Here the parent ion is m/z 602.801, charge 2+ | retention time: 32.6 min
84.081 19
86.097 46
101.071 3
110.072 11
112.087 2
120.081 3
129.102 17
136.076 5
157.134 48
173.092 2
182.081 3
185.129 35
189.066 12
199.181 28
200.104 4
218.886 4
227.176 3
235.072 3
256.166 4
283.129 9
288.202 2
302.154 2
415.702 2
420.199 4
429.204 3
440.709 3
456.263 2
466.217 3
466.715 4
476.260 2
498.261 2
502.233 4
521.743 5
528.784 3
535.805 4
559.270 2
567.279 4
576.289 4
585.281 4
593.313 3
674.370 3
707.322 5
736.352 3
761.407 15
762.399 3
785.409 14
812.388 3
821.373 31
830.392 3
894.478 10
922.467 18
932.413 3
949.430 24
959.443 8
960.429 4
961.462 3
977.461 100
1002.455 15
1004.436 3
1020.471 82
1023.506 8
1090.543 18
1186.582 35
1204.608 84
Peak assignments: imm(L/I) at 86.097, imm(Q) at 101.071, imm(H) at 110.072, imm(R-NH3) at 112.087, imm(Y) at 136.076, a2 at 157.134, y1 at 182.081, b2 at 185.129, int(AQ) at 200.104, b3 at 256.166, y2 at 283.129, y7-H2O++ at 466.217, b5 at 498.261, y9++ at 567.279, y4 at 576.289, y5 at 707.322, b7 at 785.409, y6 at 821.373, a8 at 894.478, b8 at 922.467, y7-NH3 at 932.413, y7 at 949.430, y8-H2O at 1002.455, y8 at 1020.471, b9 at 1023.506
Peptide: ALAQNMRHTY
Reliability: firm, 99%
Chemical formula: C51H81N17O15S | Monoisotopic mass: 1203.5819 Da | Matched intensity: 48% | Cleavages seen: 9 of 9 | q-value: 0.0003 | From protein: Cadherin EGF LAG seven-pass G-type receptor 2 (CELSR2, Q9HCU4) | Residues: 2147-2156 | Measured neutral mass: 1203.587 Da | Stretches of unproven order: none

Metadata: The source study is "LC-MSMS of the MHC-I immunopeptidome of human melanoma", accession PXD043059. The analysed material came from Homo sapiens. Sample details: extract: MHC class I immunoprecipitated peptides. Take into account that no protease digestion was applied to these peptides. Instrument of acquisition: orbitrap.